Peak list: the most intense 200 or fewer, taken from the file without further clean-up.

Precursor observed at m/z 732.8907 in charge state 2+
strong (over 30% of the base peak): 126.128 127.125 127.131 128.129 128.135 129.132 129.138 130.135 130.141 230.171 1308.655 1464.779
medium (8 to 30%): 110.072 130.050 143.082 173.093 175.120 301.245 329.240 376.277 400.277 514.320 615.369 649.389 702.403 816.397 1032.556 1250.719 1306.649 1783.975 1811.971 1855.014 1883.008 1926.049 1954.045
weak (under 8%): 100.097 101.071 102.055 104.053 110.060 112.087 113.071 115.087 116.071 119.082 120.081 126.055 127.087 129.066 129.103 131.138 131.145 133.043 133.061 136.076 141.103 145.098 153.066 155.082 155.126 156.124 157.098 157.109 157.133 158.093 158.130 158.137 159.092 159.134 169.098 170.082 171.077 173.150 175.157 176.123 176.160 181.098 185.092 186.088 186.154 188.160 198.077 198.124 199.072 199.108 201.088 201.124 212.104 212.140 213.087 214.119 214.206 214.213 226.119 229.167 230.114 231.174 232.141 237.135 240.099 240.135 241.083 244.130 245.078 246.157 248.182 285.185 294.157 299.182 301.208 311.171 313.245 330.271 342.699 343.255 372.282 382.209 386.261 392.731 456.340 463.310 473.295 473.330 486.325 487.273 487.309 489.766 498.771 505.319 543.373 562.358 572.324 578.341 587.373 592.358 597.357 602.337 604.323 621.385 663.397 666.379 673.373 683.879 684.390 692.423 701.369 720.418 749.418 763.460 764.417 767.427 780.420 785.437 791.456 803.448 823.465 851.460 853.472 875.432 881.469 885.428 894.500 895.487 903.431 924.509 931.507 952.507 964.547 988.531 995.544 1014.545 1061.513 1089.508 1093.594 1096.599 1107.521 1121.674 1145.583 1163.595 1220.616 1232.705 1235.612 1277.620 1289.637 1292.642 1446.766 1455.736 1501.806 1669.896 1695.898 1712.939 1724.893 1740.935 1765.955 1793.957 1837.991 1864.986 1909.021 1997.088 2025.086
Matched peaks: y1 (376.277) | y2 (562.358) | y3 (649.389) | y4 (764.417) | y5 (1121.674) | y6 (1250.719) | b4 (701.369) | b5 (816.397) | b6 (903.431) | b7 (1089.508) | y6-H2O (1232.705) | a4 (673.373) | a6 (875.432) | a7 (1061.513) | precursor (1464.779) | immonium E (102.055) | immonium W (159.092) | cleaved tag (230.171) | tag reporter (126.128) | tag reporter (127.125) | tag reporter (127.131) | tag reporter (128.129) | tag reporter (128.135) | tag reporter (129.132) | tag reporter (129.138) | tag reporter (130.135) | tag reporter (130.141) | tag reporter (131.138) | tag reporter (131.145) | cleaved tag isotope (231.174)
Putative peptide: [+42.0106]-GDEK[+229.1629]DSWK[+229.1629]
Match confidence: 0.90
Modified residues: acetylation on the N-terminus, a TMT 6/10/11-plex tag on K4 and a TMT 6/10/11-plex tag on K8
Elemental formula: C59[13C]8H103N13[15N]2O21
Calculated monoisotopic mass: 1463.7662 Da
Precursor error: +0.4 ppm
Bond coverage: 6 of 7
Residues whose order the peaks leave open: G1-D2

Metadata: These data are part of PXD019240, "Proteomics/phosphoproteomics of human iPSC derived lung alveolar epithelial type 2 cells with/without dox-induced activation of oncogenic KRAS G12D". Sample species: Homo sapiens. Sample details: strain: iPSC line with NKX2-1 GFP and SFTPC tdTomato reporters; material: iPSC-derived alveolar epithelial type 2 cells; genotype: doxycycline-inducible KRAS G12D in AAVS1; extract: whole proteome; tmt mix: doxycycline vs vehicle. For digestion, trypsin was used. The mass spectrometer was Q Exactive HF-X. Where isotope peaks gave a fragment's charge, it was converted to its singly charged m/z.